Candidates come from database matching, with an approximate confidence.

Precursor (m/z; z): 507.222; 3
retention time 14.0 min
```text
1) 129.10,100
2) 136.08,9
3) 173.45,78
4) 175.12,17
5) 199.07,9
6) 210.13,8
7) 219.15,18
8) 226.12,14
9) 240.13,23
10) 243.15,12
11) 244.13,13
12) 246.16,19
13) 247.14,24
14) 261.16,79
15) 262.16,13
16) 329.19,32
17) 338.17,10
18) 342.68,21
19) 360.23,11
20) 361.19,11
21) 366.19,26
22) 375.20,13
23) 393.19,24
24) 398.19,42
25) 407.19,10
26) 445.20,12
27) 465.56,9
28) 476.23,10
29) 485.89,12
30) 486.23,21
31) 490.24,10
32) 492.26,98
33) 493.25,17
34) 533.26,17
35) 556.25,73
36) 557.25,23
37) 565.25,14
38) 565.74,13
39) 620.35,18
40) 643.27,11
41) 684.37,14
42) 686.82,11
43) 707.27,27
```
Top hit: M[Oxidation]DKNSDEKYM[Oxidation]AR
Confidence: very high, 99%
Not ruled out: -
Mods: oxidation on M1 and oxidation on M10; Calculated mass: 1518.6443 Da; Backbone bonds with an ion: 8 of 11; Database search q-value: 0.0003; Protein match: Riboflavin biosynthesis protein RibD (ribD, D5RAX3); Protein's organism: Fusobacterium nucleatum; Order not shown by the fragments: D2-K3, N4-D6
Peak labels:
492.26 → y4-CH4SO+
556.25 → y4+
398.19 → y6-H2O++
329.19 → y3-CH4SO+
707.27 → b6+
393.19 → y3+
342.68 → y5++
246.16 → y2+
620.35 → y5-CH4SO+
175.12 → y1+
565.25 → y9++
485.89 → prec-CH4SO+++
445.20 → internal DKNS
686.82 → y11++
407.19 → y6++
136.08 → imm(Y)

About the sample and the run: This sample is of Fusobacterium nucleatum subsp. nucleatum ATCC 23726 origin. The sample: strain: ATCC 23726. Proteins were digested with trypsin. Instrument and fragmentation method: Orbitrap Fusion, HCD.